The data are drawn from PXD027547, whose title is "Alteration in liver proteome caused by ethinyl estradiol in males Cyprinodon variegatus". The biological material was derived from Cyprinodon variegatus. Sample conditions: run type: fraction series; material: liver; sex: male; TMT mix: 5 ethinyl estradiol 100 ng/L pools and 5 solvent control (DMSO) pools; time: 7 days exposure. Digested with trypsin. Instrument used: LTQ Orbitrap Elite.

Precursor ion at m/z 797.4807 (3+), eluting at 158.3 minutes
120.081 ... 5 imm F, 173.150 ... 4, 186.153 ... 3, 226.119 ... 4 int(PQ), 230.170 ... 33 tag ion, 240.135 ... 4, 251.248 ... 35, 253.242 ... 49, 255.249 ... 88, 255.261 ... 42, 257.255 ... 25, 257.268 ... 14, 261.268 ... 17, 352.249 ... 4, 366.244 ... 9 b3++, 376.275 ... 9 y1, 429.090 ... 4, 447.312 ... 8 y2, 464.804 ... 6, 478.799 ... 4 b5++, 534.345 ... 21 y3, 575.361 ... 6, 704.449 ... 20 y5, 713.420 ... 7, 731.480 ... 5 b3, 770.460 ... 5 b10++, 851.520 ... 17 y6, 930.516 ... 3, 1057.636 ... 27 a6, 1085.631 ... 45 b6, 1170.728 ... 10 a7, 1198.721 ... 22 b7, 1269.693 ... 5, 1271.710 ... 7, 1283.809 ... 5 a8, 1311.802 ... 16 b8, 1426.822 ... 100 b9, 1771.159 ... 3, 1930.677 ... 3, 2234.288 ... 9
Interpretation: [TMT6plex]-SGK[TMT6plex]PQELLDIFGISAK[TMT6plex]
Posterior probability: 99%
PTMs: a TMT 6/10/11-plex tag on the N-terminus, a TMT 6/10/11-plex tag on K3 and a TMT 6/10/11-plex tag on K16; Formula: C101[13C]12H187N22[15N]3O30; Backbone bonds with an ion: 11 of 15; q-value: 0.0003; Residues the ladder does not order: S1-K3, P4-Q5, G12-I13